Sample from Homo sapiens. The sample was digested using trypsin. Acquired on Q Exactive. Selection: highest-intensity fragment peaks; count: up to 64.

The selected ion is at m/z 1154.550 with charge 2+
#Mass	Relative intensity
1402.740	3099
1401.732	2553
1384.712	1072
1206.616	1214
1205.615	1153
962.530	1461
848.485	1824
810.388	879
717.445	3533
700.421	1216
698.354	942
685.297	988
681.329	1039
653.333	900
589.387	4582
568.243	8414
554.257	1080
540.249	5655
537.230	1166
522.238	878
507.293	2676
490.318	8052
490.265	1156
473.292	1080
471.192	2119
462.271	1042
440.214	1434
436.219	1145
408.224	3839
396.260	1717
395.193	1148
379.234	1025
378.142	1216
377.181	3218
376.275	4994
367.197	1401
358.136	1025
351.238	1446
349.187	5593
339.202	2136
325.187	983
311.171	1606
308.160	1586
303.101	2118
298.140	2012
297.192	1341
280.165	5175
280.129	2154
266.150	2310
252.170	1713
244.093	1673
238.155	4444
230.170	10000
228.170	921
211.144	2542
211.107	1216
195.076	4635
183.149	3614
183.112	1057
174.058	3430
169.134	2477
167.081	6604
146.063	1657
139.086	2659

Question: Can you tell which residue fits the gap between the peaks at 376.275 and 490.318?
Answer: The distance between the peaks is 114.043, which fits the residue mass of asparagine (N), 114.043.

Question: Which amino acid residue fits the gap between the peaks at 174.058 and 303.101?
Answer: The spacing of 129.043 matches glutamate (E), whose residue mass is 129.043.

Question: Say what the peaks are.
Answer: y1 = 376.275; y2 = 490.318; y3 = 589.387; y4 = 717.445; y5 = 848.485; y6 = 962.530; y8 = 1205.615; y10 = 1401.732; b1 = 174.058; b2 = 303.101; y2-NH3 = 473.292; y4-NH3 = 700.421; y10-NH3 = 1384.712; b4-H3PO4 = 471.192; b5-H3PO4 = 568.243; b6-H3PO4 = 681.329; a1 = 146.063; PVN internal = 311.171; QPV internal = 325.187; PLQ internal = 339.202; NEN internal = 358.136; S(+79.97)PL internal = 378.142; PVNE internal = 440.214; PVNEN internal = 554.257; PVNENM internal = 685.297; cleaved tag = 230.170; y8 isotope = 1206.616; y10 isotope = 1402.740

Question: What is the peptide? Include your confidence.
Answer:
* (+42.01)-MEVS(+79.97)PLQPVNENMQVNK(+229.16), 0.99